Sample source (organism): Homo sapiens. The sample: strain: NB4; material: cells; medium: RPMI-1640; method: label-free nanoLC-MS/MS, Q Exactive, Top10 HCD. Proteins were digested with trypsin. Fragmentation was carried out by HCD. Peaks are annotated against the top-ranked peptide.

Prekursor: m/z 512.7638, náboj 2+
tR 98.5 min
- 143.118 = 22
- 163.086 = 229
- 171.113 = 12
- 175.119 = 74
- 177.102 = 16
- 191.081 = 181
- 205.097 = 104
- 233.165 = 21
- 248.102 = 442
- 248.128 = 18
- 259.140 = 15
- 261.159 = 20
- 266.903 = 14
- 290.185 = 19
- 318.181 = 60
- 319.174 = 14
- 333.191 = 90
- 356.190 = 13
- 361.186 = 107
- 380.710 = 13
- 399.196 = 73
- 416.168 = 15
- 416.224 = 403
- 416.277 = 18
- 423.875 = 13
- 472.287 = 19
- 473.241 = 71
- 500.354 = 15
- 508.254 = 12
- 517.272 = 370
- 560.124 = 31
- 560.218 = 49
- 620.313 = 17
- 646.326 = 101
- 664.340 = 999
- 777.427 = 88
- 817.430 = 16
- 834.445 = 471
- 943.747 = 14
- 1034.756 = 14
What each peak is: 175.119 is y(1) +R, 319.174 is y(3) +GS, 416.224 is y(4) +P, 517.272 is y(5) +T, 259.140 is y(5)(2+), 664.340 is y(6) +F, 777.427 is y(7) +L, 834.445 is y(8) +G, 191.081 is b(1) +[Carbamyl]-F, 248.102 is b(2) +G, 361.186 is b(3) +L, 508.254 is b(4) +F, 399.196 is y(4)-NH3, 646.326 is y(6)-H2O, 163.086 is a(1), 333.191 is a(3), 143.118 is int. GL-CO, 171.113 is int. GL, 233.165 is int. LF-CO, 261.159 is int. LF, 318.181 is int. GLF
Best match: [Carbamyl]-FGLFTPGSR (99%)
Formula: C47H69N13O13
Calculated monoisotopic mass: 1023.5138 Da
Precursor mass error: -0.7 ppm
Cleavages seen: 7 of 8
Source protein: Oxygen-dependent coproporphyrinogen-III oxidase, mitochondrial (CPOX, P36551)
Species: Homo sapiens
Measured neutral mass: 1023.513 Da
Stretches of unproven order: G7-S8